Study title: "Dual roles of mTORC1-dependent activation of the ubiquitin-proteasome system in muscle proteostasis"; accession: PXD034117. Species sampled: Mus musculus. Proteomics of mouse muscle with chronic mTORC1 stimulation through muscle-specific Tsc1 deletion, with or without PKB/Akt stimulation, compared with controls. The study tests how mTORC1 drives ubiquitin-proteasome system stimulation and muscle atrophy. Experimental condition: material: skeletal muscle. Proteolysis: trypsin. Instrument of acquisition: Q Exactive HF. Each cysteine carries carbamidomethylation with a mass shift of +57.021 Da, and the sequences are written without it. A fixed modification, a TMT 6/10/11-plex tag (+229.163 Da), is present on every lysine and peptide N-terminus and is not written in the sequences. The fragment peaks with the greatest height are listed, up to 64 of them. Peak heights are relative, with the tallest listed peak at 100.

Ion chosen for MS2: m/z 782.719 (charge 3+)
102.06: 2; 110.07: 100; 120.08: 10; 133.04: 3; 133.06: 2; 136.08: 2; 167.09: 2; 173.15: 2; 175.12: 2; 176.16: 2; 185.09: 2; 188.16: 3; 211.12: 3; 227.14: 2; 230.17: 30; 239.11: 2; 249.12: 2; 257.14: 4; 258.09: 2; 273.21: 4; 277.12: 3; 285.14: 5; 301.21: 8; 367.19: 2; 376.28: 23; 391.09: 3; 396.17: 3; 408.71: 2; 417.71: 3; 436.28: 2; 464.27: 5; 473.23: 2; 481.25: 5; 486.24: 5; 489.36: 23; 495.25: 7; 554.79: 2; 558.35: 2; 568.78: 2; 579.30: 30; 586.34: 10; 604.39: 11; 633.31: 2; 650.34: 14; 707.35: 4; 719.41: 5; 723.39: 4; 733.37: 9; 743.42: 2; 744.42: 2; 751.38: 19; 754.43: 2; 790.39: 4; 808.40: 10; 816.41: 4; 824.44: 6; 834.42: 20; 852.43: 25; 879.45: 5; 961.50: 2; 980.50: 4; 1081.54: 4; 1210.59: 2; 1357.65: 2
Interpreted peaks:
E immonium: 102.06
H immonium: 110.07
F immonium: 120.08
C(cam) immonium: 133.04
Y immonium: 136.08
TH-CO internal: 211.12
whole tag: 230.17
TH internal: 239.11
FE-CO internal: 249.12
HF-CO internal: 257.14
a1: 273.21
FE internal: 277.12
HF internal: 285.14
b1: 301.21
y1: 376.28
CDD internal: 391.09
a2: 436.28
b2: 464.27
b7-H2O 2+: 486.24
y2: 489.36
b7 2+: 495.25
b8 2+: 568.78
b3: 579.30
y3: 604.39
b9 2+: 633.31
b4: 650.34
y4: 719.41
a5: 723.39
b5-H2O: 733.37
b5: 751.38
a6: 824.44
b6-H2O: 834.42
b6: 852.43
y5: 879.45
y6: 980.50
y7: 1081.54
y8: 1210.59
y9: 1357.65
Call: AYDATTHFETTCDDIK (prob. 0.99)
Elemental formula: C96[13C]8H158N22[15N]2O35S
Calculated mass: 2345.1251 Da
Share of listed intensity explained: 84%
Cleavages seen: 15 of 15
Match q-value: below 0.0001
Protein match: Rab GDP dissociation inhibitor beta (Gdi2, Q61598)
Species: Mus musculus
Neutral mass: 2345.135 Da
Order not shown by the fragments: none